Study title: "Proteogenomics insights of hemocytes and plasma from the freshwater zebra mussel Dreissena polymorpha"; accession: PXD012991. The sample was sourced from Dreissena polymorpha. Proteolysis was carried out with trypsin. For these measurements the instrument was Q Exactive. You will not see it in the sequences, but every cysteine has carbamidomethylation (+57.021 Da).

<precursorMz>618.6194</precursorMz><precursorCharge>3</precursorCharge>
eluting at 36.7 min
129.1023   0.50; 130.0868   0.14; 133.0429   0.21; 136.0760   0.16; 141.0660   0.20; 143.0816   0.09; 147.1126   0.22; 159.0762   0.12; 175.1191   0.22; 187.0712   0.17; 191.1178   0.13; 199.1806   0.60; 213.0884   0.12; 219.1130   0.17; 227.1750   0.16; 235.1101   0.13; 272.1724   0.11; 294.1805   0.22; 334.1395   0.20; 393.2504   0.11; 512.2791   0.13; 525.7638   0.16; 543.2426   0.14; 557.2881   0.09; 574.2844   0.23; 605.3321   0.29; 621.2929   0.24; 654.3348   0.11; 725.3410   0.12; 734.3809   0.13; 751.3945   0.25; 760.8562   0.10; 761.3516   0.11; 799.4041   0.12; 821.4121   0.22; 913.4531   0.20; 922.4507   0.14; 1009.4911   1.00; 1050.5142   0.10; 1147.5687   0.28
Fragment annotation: 147.11 y1, 294.18 y2, 393.25 y3, 605.33 y5, 799.40 y7, 913.45 y8, 1050.51 y9, 525.76 y9²⁺, 1147.57 y10, 574.28 y10²⁺, 725.34 y13²⁺, 760.86 y14²⁺, 187.07 b2, 334.14 b3, 129.10 y1-H2O, 130.09 y1-NH3, 159.08 a2, 543.24 int(PHNGH), 133.04 C(cam) immonium, 761.35 y14²⁺ iso1
Possible peptides:
  ADFAAACPHNGHPDVFK	0.99
Mods: only the fixed ones; Theoretical neutral mass: 1852.8315 Da; Cleavages seen: 11 of 16; From protein: Phospholipase B-like (DPMN_083818, A0A9D4BIT9); Position in protein: 512-528; Observed mass: 1852.836 Da; Residues whose order the peaks leave open: A1-D2, A5-C7, G11-H12, P13-D14